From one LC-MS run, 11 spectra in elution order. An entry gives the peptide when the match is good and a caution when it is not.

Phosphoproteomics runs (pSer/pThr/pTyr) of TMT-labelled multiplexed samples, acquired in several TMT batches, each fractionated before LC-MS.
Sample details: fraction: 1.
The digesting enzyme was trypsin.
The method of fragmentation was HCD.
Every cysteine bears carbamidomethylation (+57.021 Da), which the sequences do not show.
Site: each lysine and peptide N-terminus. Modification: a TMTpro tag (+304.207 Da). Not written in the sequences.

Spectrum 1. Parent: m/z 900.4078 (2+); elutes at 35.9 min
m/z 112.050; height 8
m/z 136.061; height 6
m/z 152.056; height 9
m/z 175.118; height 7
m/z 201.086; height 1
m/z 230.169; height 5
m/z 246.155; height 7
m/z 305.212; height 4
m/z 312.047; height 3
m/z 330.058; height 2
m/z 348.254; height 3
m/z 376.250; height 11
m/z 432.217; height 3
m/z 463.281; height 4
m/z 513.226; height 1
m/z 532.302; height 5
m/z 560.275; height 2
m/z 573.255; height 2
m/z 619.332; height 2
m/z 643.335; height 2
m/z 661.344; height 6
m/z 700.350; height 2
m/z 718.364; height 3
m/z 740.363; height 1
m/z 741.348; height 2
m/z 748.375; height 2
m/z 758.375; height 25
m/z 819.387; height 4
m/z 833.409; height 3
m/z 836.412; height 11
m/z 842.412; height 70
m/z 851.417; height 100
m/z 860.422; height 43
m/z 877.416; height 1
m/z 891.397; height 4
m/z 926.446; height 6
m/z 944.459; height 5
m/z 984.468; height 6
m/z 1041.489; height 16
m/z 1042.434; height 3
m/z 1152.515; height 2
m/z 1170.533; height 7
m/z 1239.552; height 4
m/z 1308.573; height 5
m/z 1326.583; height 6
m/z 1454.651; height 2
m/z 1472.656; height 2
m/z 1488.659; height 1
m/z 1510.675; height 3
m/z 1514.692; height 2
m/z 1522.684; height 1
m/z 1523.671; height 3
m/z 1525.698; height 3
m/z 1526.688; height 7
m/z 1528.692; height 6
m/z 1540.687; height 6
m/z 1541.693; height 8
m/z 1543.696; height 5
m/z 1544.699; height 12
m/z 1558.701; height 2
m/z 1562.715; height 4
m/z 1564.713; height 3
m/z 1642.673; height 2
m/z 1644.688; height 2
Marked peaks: 175.12 is y1, 201.09 is EA internal, 246.16 is y2, 305.21 is cleaved tag, 348.25 is a1, 376.25 is b1, 432.22 is y4, 463.28 is b2, 513.23 is PTQGE internal, 532.30 is b3-H3PO4, 560.28 is y5, 661.34 is b4-H3PO4, 718.36 is b5-H3PO4, 740.36 is y7-H2O, 741.35 is y7-NH3, 758.38 is y7, 851.42 is parent-H3PO4(2+), 891.40 is parent-H2O(2+), 944.46 is b7-H3PO4, 984.47 is y9, 1041.49 is y10, 1042.43 is b7, 1152.52 is y11-H2O, 1170.53 is y11, 1239.55 is y12-H3PO4, 1326.58 is y13-H3PO4
Top candidate: ASS[Phospho]EGPEPTQGEAR (near certain, 99%)
Mods: phosphorylation on S3
Molecular formula: C64[13C]7H116N19[15N]2O31P
Matched intensity: 48%
Cleavages seen: 10 of 13
Termini: one end was not made by the enzyme

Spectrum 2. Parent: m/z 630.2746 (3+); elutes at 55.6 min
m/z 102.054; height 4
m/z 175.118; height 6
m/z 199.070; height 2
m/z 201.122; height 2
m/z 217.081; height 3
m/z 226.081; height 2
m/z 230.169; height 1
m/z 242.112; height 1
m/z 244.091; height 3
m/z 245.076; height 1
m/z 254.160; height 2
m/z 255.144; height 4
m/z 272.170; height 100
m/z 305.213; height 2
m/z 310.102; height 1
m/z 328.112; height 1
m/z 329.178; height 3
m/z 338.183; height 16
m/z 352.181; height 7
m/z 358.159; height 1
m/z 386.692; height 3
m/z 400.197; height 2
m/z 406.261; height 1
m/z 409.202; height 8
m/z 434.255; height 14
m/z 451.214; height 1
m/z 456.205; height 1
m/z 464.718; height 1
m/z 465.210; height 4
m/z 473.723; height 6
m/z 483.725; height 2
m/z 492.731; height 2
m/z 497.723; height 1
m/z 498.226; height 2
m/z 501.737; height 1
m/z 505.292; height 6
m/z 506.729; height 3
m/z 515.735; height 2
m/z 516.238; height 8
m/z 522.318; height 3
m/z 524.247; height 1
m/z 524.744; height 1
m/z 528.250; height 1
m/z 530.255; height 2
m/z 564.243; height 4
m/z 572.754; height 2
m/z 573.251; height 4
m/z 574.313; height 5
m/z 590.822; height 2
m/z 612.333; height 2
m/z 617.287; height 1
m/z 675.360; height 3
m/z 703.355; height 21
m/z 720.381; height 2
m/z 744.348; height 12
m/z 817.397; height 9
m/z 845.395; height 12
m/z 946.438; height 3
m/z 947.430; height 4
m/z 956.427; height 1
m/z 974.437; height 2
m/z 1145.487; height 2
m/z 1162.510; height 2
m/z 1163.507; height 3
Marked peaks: 102.05 is immonium E, 175.12 is y1, 199.07 is TD-H2O internal, 217.08 is TD internal, 226.08 is EN-H2O internal, 244.09 is EN internal, 245.08 is ED internal, 254.16 is y2-H2O, 255.14 is y2-NH3, 272.17 is y2, 305.21 is cleaved tag, 358.16 is DIE internal, 406.26 is a1, 434.26 is b1, 498.23 is y4-H2O, 505.29 is b2, 516.24 is y4, 574.31 is b3-H3PO4, 703.36 is b4-H3PO4, 744.35 is y6, 817.40 is b5-H3PO4, 845.40 is y7, 946.44 is b6-H3PO4, 956.43 is y8-H2O, 974.44 is y8, 1162.51 is b8-H3PO4
Top candidate: EAS[Phospho]ENETDIEDPR (near certain, 99%)
Mods: phosphorylation on S3
Molecular formula: C67[13C]7H119N18[15N]2O35P
Matched intensity: 68%
Cleavages seen: 8 of 12

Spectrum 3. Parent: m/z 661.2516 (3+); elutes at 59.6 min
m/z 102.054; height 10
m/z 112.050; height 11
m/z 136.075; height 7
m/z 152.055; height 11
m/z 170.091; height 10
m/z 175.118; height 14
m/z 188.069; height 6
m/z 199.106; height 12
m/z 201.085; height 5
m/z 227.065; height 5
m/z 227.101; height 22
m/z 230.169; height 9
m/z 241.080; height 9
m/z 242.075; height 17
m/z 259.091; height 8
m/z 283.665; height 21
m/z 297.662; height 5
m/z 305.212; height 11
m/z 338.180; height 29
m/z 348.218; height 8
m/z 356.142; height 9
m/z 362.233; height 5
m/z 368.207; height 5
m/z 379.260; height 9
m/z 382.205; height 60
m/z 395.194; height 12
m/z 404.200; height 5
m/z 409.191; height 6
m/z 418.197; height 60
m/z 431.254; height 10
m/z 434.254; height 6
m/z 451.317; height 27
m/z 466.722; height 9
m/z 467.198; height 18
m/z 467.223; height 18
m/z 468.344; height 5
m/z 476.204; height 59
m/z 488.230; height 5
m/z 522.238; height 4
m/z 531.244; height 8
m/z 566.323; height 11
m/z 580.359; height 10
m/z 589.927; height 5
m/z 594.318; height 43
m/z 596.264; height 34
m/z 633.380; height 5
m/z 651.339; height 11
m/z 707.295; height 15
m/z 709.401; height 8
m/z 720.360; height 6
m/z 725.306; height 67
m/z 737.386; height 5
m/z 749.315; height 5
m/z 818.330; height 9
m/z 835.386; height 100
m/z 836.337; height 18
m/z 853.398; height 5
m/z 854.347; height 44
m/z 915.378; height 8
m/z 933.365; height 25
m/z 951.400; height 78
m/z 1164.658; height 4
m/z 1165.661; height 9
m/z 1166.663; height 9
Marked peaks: 102.05 is immonium E, 136.08 is immonium Y, 175.12 is y1, 199.11 is PE-CO internal, 227.10 is PE internal, 241.08 is EE-H2O internal, 259.09 is EE internal, 305.21 is cleaved tag, 338.18 is y2, 356.14 is PEE internal, 362.23 is b1, 431.25 is b2-H3PO4, 467.20 is y7-H2O(2+), 467.22 is y3, 476.20 is y7(2+), 594.32 is b3-H3PO4, 596.26 is y4, 651.34 is b4-H3PO4, 707.30 is y5-H2O, 725.31 is y5, 749.32 is b4, 818.33 is b5-H3PO4, 836.34 is y6-H2O, 854.35 is y6, 933.37 is b6-H3PO4, 951.40 is y7
Top candidate: GS[Phospho]YGS[Phospho]DPEEEEYR (near certain, 99%)
Mods: phosphorylation on S2 and phosphorylation on S5
Molecular formula: C71[13C]7H115N17[15N]2O37P2
Matched intensity: 53%
Cleavages seen: 9 of 12

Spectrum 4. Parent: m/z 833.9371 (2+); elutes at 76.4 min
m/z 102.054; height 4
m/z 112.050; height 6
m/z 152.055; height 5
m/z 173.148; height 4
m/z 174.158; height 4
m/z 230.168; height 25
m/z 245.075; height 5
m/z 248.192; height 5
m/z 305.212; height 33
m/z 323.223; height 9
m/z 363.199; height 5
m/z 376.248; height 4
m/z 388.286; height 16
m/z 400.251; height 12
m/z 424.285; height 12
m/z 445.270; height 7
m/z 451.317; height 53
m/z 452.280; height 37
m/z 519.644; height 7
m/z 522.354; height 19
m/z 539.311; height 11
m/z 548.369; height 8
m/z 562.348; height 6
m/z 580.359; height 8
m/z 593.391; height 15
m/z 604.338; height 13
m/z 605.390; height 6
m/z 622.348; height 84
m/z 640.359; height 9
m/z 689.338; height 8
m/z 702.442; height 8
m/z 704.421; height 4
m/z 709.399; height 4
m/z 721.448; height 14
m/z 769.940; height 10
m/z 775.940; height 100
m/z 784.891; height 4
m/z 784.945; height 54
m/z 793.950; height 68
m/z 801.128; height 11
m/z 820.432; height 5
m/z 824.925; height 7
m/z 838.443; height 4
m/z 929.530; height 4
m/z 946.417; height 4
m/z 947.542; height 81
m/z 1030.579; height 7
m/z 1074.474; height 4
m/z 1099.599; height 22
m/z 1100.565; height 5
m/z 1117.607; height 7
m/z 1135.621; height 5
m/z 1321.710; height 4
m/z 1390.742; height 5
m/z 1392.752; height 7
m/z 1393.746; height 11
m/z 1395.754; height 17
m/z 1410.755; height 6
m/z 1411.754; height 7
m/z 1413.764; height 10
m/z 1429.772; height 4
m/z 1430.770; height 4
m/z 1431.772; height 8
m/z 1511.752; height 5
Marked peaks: 102.05 is immonium E, 305.21 is cleaved tag, 424.29 is a1, 451.32 is y1, 452.28 is b1, 522.35 is y2, 539.31 is b2, 593.39 is y3, 622.35 is b3-H3PO4, 704.42 is y4-NH3, 721.45 is y4, 784.95 is parent-H3PO4(2+), 824.93 is parent-H2O(2+), 929.53 is y6-H2O, 946.42 is b5, 947.54 is y6, 1030.58 is y7-H3PO4, 1074.47 is b6, 1117.61 is y8-H3PO4
Top candidate: FST[Phospho]PEQAAK (near certain, 99%)
Mods: phosphorylation on T3
Molecular formula: C59[13C]14H118N13[15N]4O24P
Matched intensity: 47%
Cleavages seen: 7 of 8

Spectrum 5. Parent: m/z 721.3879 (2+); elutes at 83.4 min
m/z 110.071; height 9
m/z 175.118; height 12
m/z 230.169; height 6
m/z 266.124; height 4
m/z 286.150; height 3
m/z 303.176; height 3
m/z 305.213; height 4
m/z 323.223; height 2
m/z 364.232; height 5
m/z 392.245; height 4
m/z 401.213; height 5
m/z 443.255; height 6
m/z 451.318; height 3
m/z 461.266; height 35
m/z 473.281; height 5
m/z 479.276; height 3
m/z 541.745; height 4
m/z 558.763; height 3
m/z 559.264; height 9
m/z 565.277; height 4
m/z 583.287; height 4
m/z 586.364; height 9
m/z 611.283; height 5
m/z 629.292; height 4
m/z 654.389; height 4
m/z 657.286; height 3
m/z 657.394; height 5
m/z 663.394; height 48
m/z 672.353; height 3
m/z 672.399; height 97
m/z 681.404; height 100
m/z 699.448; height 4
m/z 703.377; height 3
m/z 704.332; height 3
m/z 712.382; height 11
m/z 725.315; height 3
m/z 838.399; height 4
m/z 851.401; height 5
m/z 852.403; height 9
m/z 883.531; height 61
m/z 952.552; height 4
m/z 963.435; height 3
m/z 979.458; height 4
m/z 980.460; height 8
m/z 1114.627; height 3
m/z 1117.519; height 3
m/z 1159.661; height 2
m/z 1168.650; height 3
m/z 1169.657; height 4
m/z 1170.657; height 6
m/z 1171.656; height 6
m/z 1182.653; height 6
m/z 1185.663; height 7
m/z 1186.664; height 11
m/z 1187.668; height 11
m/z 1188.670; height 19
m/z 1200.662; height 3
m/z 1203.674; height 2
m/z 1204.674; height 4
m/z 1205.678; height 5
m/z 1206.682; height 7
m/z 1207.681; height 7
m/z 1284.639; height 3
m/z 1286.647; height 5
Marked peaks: 175.12 is y1, 286.15 is y2-NH3, 303.18 is y2, 305.21 is cleaved tag, 392.25 is b1, 461.27 is b2-H3PO4, 473.28 is y4, 586.36 is y5, 672.40 is parent-H3PO4(2+), 699.45 is y6, 712.38 is parent-H2O(2+), 725.32 is b4-H2O, 838.40 is b5-H2O, 883.53 is y8, 952.55 is y9-H3PO4
Top candidate: SS[Phospho]PSILAVQR (near certain, 99%)
Mods: phosphorylation on S2
Molecular formula: C53[13C]7H106N15[15N]2O21P
Matched intensity: 40%
Cleavages seen: 7 of 9

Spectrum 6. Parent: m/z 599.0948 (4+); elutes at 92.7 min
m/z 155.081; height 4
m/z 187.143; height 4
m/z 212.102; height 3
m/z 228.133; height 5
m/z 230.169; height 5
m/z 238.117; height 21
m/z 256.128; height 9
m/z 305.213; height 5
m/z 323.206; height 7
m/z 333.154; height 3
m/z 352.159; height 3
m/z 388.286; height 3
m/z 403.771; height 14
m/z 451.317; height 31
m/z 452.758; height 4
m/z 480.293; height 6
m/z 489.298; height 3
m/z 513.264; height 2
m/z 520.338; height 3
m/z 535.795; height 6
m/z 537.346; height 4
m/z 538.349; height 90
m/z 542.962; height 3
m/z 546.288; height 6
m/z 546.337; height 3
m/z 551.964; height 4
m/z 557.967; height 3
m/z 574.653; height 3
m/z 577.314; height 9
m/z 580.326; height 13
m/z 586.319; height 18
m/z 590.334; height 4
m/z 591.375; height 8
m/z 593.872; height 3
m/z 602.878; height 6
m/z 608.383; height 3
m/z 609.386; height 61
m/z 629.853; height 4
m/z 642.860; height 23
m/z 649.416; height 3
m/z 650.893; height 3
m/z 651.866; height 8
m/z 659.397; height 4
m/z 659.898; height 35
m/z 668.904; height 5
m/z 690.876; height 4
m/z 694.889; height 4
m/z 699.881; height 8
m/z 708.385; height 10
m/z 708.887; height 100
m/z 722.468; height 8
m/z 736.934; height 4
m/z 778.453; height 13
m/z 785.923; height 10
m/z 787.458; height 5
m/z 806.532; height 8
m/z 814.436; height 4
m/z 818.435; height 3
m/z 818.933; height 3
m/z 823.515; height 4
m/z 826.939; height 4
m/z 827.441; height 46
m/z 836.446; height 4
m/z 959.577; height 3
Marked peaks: 155.08 is PG internal, 212.10 is NP internal, 228.13 is IN internal, 238.12 is PGT-H2O internal, 256.13 is PGT internal, 305.21 is cleaved tag, 403.77 is b2-H3PO4(2+), 451.32 is y1, 452.76 is b2(2+), 480.29 is y7-H2O(2+), 489.30 is y7(2+), 513.26 is PSTIN internal, 520.34 is y2-H2O, 535.80 is b4-H2O(2+), 538.35 is y2, 546.34 is b5-H3PO4(2+), 586.32 is b5-H2O(2+), 591.38 is y3-H2O, 602.88 is b6-H3PO4(2+), 609.39 is y3, 642.86 is b6-H2O(2+), 651.87 is b6(2+), 659.90 is b7-H3PO4(2+), 699.88 is b7-H2O(2+), 708.89 is b7(2+), 722.47 is y4, 736.93 is b9-H3PO4(2+), 785.92 is b9(2+), 787.46 is b10-H3PO4(2+), 806.53 is b2-H3PO4, 823.52 is y5, 827.44 is b10-H2O(2+), 836.45 is b10(2+), 959.58 is y7-H2O
Top candidate: KS[Phospho]PSTINPGTLASK (near certain, 99%)
Mods: phosphorylation on S2
Molecular formula: C84[13C]21H181N20[15N]6O33P
Matched intensity: 80%
Cleavages seen: 8 of 13

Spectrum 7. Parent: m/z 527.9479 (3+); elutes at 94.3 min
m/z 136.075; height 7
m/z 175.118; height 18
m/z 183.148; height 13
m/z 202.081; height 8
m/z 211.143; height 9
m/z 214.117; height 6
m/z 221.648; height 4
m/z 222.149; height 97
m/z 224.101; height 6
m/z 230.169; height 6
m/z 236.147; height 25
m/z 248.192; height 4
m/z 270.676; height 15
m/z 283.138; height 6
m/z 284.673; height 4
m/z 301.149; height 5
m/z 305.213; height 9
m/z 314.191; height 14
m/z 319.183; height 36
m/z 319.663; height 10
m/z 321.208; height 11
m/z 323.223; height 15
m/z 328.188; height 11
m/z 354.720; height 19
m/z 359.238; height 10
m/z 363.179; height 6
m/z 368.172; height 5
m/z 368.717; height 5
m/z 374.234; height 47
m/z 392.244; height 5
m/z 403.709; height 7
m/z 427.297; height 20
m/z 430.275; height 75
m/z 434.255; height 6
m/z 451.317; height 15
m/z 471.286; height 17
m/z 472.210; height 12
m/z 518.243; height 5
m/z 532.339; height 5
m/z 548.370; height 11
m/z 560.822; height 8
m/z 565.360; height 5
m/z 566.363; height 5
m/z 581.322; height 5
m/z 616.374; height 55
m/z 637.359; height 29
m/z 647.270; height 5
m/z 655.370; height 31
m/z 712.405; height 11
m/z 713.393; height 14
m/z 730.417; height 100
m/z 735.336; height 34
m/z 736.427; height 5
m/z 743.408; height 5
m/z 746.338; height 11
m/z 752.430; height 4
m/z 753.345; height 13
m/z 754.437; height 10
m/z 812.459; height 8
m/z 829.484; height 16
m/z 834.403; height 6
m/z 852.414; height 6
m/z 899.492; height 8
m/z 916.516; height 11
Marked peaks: 175.12 is y1, 202.08 is NS internal, 214.12 is VN internal, 283.14 is SVN-H2O internal, 301.15 is SVN internal, 305.21 is cleaved tag, 359.24 is y3, 430.28 is y4, 471.29 is b2-H3PO4, 472.21 is b1, 616.37 is y6, 655.37 is b4-H3PO4, 712.41 is y7-H2O, 713.39 is y7-NH3, 730.42 is y7, 735.34 is b4-H2O, 753.35 is b4, 754.44 is b5-H3PO4, 812.46 is y8-NH3, 829.48 is y8, 834.40 is b5-H2O, 852.41 is b5, 899.49 is y9-NH3, 916.52 is y9
Top candidate: S[Phospho]PPSVNSVAALR (near certain, 99%)
Mods: phosphorylation on S1
Molecular formula: C59[13C]7H114N17[15N]2O23P
Matched intensity: 48%
Cleavages seen: 8 of 11

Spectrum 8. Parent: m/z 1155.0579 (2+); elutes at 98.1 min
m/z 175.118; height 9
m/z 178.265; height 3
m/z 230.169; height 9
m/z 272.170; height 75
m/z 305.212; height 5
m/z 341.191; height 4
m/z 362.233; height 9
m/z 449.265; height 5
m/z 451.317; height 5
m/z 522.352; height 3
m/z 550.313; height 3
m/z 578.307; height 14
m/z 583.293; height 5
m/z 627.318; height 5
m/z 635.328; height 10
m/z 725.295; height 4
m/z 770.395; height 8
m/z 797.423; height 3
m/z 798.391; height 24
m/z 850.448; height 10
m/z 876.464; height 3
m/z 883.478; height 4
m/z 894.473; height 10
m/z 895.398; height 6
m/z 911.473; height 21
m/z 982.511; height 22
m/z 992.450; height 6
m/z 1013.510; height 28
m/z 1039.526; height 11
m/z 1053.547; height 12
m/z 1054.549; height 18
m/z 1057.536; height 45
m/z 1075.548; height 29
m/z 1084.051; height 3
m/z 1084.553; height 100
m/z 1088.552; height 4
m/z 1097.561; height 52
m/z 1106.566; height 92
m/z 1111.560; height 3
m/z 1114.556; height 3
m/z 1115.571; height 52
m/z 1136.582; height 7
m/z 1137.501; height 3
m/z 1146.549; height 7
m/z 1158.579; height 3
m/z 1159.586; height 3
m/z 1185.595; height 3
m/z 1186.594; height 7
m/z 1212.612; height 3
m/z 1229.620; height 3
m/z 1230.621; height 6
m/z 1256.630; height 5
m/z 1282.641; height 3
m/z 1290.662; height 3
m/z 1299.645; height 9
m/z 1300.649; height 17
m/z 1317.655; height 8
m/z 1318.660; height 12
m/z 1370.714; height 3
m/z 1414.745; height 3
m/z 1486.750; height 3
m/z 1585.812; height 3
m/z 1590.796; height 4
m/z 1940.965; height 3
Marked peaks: 175.12 is y1, 272.17 is y2, 305.21 is cleaved tag, 341.19 is y3-H3PO4, 362.23 is b1, 449.27 is b2, 550.31 is a3, 578.31 is b3, 627.32 is y6-H3PO4, 635.33 is b4, 725.30 is y6, 770.40 is a5, 797.42 is y8-H3PO4, 798.39 is b5, 883.48 is a6, 894.47 is y9-H3PO4, 895.40 is y8, 911.47 is b6, 982.51 is b7, 992.45 is y9, 1053.55 is b8, 1057.54 is y10-H3PO4, 1136.58 is b9-H2O, 1137.50 is y10-H2O, 1146.55 is parent-NH3(2+), 1158.58 is y11-H3PO4, 1159.59 is y11-H3PO4 isotope, 1229.62 is y12-H3PO4, 1299.65 is b10-H2O, 1300.65 is y13-H3PO4, 1317.66 is b10, 1318.66 is b10 isotope
Top candidate: GSEGYLAATYPAVGQTS[Phospho]PR (near certain, 98%)
Mods: phosphorylation on S17
Molecular formula: C92[13C]7H155N24[15N]2O35P
Matched intensity: 44%
Cleavages seen: 13 of 18

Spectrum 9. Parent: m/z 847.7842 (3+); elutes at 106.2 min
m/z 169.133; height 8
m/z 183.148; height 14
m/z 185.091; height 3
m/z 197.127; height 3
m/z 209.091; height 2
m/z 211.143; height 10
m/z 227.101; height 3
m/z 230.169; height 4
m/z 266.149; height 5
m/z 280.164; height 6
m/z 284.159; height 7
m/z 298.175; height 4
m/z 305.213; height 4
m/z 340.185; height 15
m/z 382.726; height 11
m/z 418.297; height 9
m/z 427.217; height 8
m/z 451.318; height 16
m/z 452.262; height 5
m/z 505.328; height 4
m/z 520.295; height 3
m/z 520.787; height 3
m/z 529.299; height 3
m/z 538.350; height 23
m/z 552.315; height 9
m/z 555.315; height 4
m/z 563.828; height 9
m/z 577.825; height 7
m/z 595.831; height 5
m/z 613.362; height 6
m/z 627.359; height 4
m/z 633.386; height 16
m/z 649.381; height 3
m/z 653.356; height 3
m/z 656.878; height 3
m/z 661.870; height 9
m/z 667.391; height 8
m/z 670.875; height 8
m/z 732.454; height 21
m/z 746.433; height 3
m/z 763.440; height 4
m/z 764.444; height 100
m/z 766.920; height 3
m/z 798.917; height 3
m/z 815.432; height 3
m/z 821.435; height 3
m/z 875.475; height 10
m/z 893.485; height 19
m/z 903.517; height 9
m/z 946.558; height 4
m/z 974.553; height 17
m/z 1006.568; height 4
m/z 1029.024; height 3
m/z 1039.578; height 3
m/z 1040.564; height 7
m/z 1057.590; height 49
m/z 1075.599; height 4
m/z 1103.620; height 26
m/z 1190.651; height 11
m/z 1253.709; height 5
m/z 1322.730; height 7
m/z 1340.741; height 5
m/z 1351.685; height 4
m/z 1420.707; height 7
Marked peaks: 169.13 is PV-CO internal, 183.15 is PI-CO internal, 185.09 is SP internal, 197.13 is PV internal, 209.09 is EP-H2O internal, 211.14 is PI internal, 227.10 is EP internal, 266.15 is PVS-H2O internal, 280.16 is SPI-H2O internal, 284.16 is PVS internal, 298.18 is SPI internal, 305.21 is cleaved tag, 340.19 is PIE internal, 382.73 is y4(2+), 418.30 is b1, 427.22 is SPIE internal, 451.32 is y1, 505.33 is b2, 538.35 is y2, 552.32 is y7(2+), 595.83 is y8(2+), 633.39 is b3, 649.38 is y3-H2O, 667.39 is y3, 732.45 is b4, 746.43 is y4-H2O, 764.44 is y4, 875.48 is y5-H2O, 893.49 is y5, 903.52 is b6, 946.56 is a7, 974.55 is b7, 1006.57 is y6, 1057.59 is b8-H3PO4, 1103.62 is y7, 1190.65 is y8, 1253.71 is b10-H3PO4, 1340.74 is b11-H3PO4, 1351.69 is b10, 1420.71 is b11-H2O
Top candidate: LSQVNGAT[Phospho]PVSPIEPESK (near certain, 99%)
Mods: phosphorylation on T8
Molecular formula: C96[13C]14H184N23[15N]4O38P
Matched intensity: 82%
Cleavages seen: 14 of 17

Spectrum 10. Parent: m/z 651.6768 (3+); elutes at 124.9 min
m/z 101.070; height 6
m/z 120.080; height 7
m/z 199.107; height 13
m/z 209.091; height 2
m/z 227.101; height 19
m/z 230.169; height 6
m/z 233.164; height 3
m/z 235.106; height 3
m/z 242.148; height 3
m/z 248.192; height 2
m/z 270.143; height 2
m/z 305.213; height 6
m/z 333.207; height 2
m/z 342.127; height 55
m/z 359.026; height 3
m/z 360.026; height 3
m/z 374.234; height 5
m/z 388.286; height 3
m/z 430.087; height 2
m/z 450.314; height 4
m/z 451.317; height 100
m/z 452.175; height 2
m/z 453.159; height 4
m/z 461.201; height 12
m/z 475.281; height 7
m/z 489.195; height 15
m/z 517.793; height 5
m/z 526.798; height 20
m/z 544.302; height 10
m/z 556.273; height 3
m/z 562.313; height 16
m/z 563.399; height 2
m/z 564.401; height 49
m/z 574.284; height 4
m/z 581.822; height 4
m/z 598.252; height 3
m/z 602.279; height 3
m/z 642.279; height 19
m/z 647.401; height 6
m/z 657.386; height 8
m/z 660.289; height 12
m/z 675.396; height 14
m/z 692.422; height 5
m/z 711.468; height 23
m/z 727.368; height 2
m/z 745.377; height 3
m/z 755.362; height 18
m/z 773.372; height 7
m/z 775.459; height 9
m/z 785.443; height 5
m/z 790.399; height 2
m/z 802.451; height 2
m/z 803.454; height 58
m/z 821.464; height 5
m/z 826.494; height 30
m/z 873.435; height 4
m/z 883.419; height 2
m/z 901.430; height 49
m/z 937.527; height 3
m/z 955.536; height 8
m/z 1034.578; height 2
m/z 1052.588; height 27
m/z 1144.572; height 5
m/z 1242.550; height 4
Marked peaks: 101.07 is immonium Q, 120.08 is immonium F, 199.11 is PE-CO internal, 209.09 is PE-H2O internal, 227.10 is PE internal, 242.15 is LQ internal, 305.21 is cleaved tag, 342.13 is PED internal, 451.32 is y1, 475.28 is b2-H3PO4, 489.20 is PEDF internal, 517.79 is y6-H2O(2+), 526.80 is y6(2+), 562.31 is b3-H3PO4, 564.40 is y2, 581.82 is y7-H2O(2+), 602.28 is PEDFI internal, 642.28 is b3-H2O, 660.29 is b3, 675.40 is b4-H3PO4, 711.47 is y3, 745.38 is a4, 755.36 is b4-H2O, 773.37 is b4, 803.45 is b5-H3PO4, 826.49 is y4, 873.44 is a5, 883.42 is b5-H2O, 901.43 is b5, 937.53 is y5-H2O, 955.54 is y5, 1034.58 is y6-H2O, 1052.59 is y6, 1144.57 is b8-H3PO4, 1242.55 is b8
Top candidate: S[Phospho]TSLQPEDFIK (very likely, 90%); alternatively ST[Phospho]SLQPEDFIK (long shot, 10%)
Same sequence; the site is what is uncertain.
Mods: phosphorylation on S1
Molecular formula: C72[13C]14H140N15[15N]4O29P
Matched intensity: 84%
Cleavages seen: 8 of 10

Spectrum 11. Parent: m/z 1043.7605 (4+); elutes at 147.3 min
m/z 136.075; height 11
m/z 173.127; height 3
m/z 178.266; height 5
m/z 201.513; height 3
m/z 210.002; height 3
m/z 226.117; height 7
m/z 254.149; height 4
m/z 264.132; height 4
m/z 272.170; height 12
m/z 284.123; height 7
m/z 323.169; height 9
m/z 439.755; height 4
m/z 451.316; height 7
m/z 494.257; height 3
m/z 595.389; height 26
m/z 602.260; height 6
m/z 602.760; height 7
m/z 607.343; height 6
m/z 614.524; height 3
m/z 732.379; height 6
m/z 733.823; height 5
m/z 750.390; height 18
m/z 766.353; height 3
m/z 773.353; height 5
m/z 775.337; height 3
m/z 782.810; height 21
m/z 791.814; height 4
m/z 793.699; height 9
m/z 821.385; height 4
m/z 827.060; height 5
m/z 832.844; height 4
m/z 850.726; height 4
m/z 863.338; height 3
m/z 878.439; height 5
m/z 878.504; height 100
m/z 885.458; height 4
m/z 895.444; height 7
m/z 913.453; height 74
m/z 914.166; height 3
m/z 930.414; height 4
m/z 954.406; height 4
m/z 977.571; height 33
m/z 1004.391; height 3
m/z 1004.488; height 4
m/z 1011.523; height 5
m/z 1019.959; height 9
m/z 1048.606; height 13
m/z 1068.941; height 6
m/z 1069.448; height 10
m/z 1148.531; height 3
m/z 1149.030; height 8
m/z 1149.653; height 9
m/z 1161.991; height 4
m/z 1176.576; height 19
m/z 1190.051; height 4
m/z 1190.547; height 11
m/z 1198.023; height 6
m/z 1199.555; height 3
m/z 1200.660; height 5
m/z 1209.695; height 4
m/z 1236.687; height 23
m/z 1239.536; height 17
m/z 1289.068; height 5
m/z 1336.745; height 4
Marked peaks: 136.08 is immonium Y, 254.15 is VPG internal, 272.17 is y2, 284.12 is PGE internal, 439.76 is y8(2+), 494.26 is PGEPL internal, 595.39 is y5, 607.34 is PGEPLL internal, 732.38 is b5-H2O, 750.39 is b5, 878.50 is y8, 885.46 is a6, 895.44 is b6-H2O, 913.45 is b6, 977.57 is y9, 1048.61 is y10, 1068.94 is b17-H2O(2+), 1069.45 is b17-H2O(2+) isotope, 1148.53 is b20-H3PO4(2+), 1149.03 is b20-H3PO4(2+) isotope, 1149.65 is y11, 1161.99 is b19(2+), 1176.58 is b9-H3PO4, 1236.69 is y12
Top candidate: ETGGTYPPS[Phospho]PPPHSS[Phospho]PTPAATVAATVSTAVPGEPLLPR (long shot, 35%); alternatively ETGGTYPPS[Phospho]PPPHSSPT[Phospho]PAATVAATVSTAVPGEPLLPR (long shot, 15%); alternatively ETGGTYPPSPPPHSS[Phospho]PT[Phospho]PAATVAATVSTAVPGEPLLPR (long shot, 10%); alternatively ETGGTYPPS[Phospho]PPPHS[Phospho]SPTPAATVAATVSTAVPGEPLLPR (long shot, 10%)
Same sequence; the site is what is uncertain.